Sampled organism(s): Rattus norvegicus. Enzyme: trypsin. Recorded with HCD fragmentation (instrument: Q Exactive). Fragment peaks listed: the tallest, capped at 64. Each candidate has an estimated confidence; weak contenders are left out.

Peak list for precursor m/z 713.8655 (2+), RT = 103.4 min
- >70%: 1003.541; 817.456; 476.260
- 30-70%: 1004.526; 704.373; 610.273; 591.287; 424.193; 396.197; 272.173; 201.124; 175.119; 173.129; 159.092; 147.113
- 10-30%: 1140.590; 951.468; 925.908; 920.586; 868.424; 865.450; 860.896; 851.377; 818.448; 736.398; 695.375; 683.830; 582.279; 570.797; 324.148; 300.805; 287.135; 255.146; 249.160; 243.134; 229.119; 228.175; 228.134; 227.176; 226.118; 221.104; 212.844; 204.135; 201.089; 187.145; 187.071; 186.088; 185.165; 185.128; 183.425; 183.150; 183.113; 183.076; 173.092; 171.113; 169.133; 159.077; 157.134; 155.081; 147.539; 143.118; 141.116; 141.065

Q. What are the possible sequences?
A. SAQHWLLDGFPR - 0.99

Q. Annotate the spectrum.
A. 141.065 (b2-H2O), 159.077 (b2), 159.092 (imm(W)), 175.119 (y1), 201.124 (LD-CO internal), 227.176 (LL internal), 229.119 (LD internal), 255.146 (y2-NH3), 272.173 (y2), 287.135 (b3), 324.148 (HW internal), 396.197 (a4), 424.193 (b4), 476.260 (y4), 570.797 (y9^2+), 582.279 (a5), 591.287 (y5), 610.273 (b5), 704.373 (y6), 817.456 (y7), 951.468 (b8), 1003.541 (y8), 1140.590 (y9)

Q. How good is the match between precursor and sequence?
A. Using the theoretical m/z of 713.8649, one obtains an error of +0.8 ppm.

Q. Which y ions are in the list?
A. y1, y2, y4, y5, y6, y7, y8 and y9.